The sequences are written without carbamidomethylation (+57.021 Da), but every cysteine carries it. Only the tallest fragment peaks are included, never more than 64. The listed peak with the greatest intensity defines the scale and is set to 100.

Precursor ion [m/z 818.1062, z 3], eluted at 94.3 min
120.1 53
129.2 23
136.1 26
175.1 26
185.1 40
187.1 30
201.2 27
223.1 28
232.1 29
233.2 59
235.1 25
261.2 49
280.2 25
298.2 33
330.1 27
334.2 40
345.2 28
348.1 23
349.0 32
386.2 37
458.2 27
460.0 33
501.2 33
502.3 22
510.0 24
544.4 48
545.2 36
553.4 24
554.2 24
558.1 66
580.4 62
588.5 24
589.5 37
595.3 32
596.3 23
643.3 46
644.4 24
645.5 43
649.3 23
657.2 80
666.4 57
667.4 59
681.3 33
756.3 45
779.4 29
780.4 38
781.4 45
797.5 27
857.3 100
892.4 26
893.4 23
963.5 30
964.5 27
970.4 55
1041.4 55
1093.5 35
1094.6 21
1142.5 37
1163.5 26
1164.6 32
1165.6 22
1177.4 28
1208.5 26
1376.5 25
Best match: RPM(ox)SVGTGSESAIAEALLAHLGLR [high, 99%]
Molecular formula: C104H178N32O34S
Calculated monoisotopic mass: 2451.2904 Da
Mass error: +2.6 ppm
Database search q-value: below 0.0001
Measured neutral mass: 2451.297 Da
Residues whose order the peaks leave open: R1-M3, S4-E10, A14-E15, G22-L23
What each peak is: 175.1 = y1; 345.2 = y3; 458.2 = y4; 595.3 = y5; 298.2 = y5++; 666.4 = y6; 779.4 = y7; 892.4 = y8; 963.5 = y9; 1163.5 = y11; 201.2 = b3++; 510.0 = b10++; 553.4 = b11++; 588.5 = b12++; 645.5 = b13++; 649.3 = y6-NH3; 129.2 = a1

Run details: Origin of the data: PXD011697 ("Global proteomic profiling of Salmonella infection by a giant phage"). Organism of origin: Salmonella phage SPN3US. Sample conditions: material: cells; medium: M9CA medium with glucose. Protein digestion was performed with trypsin. The spectra were recorded on Orbitrap Fusion Lumos. Expect fragment mass errors of up to 0.5 m/z.